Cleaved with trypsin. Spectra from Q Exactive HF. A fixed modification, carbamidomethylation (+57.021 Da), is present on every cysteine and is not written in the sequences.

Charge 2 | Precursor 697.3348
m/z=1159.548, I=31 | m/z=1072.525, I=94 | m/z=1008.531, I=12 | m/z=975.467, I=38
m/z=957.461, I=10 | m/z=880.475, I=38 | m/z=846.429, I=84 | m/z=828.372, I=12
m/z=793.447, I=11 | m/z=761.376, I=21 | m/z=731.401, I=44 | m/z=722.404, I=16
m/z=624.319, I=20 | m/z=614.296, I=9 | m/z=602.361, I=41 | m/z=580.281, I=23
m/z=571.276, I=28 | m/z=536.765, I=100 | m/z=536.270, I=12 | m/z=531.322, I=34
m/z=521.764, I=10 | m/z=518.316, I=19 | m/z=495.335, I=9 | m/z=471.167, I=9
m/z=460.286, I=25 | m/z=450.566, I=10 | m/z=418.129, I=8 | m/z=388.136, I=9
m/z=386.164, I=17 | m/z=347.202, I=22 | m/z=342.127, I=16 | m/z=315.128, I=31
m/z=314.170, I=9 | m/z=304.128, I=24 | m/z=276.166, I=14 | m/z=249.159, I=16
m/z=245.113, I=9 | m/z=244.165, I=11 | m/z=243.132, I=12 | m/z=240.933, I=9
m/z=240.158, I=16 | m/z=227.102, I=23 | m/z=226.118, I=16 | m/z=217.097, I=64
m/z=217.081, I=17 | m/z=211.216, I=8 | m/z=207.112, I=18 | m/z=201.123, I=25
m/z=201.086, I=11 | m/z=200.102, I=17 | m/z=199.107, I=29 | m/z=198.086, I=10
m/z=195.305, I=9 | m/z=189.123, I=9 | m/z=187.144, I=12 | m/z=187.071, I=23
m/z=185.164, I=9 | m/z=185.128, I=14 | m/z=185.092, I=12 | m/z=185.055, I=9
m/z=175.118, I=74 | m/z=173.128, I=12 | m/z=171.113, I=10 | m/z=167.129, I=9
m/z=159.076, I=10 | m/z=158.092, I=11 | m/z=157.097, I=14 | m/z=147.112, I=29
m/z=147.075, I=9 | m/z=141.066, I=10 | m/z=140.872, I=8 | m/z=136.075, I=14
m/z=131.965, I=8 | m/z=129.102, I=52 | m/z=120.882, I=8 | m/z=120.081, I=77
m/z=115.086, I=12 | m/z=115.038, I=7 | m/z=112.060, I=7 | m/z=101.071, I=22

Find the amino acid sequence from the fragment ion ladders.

Precursor m/z 697.3348 at 2+ works out to 1392.655 Da neutral mass.

Starting from water plus a proton (19.018), the y series reads from the C-terminus:
y1 175.118: +156.100 = R
y2 276.166: +101.048 = T
y3 347.202: +71.036 = A
y4 460.286: +113.084 = L/I
y5 531.322: +71.036 = A
y6 602.361: +71.039 = A
y7 731.401: +129.040 = E
y8 846.429: +115.028 = D
y9 975.467: +129.038 = a mass that would fit E
y10 1072.525: +97.058 = P
y11 1159.548: +87.023 = S
From the last y ion to the whole peptide (MH+): 234.11 = possibly A + Y, or F + S, or H + P (order not shown)

The steps fix <234.11>SP<129.038>DEAALATR, where a mass stands for residues that they leave open. L is written for L/I.

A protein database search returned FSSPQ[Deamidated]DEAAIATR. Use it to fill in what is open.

234.11: FS, 234.100 by calculation
129.038: Q[Deamidated], 129.043 by calculation
Calculated mass 1392.652 Da; observed 1392.655 Da.

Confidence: 99%
Annotation: 536.765 (y10^2); 1072.525 (y10); 846.429 (y8); 120.081 (immonium F); 175.118 (y1); 217.097 (b2-H2O); 731.401 (y7); 602.361 (y6); 975.467 (y9); 531.322 (y5); 1159.548 (y11); 199.107 (int(PQ[Deamidated]-CO)); 571.276 (y11-H2O^2); 460.286 (y4); 304.128 (b3-H2O); 227.102 (int(PQ[Deamidated])); 580.281 (y11^2); 347.202 (y3); 207.112 (a2); 342.127 (int(PQ[Deamidated]D)); 276.166 (y2); 157.097 (int(SP-CO)); 185.128 (int(AI)); 185.092 (int(SP)); 158.092 (y1-NH3); 201.086 (int(EA)); 957.461 (y9-H2O); 471.167 (int(PQ[Deamidated]DE))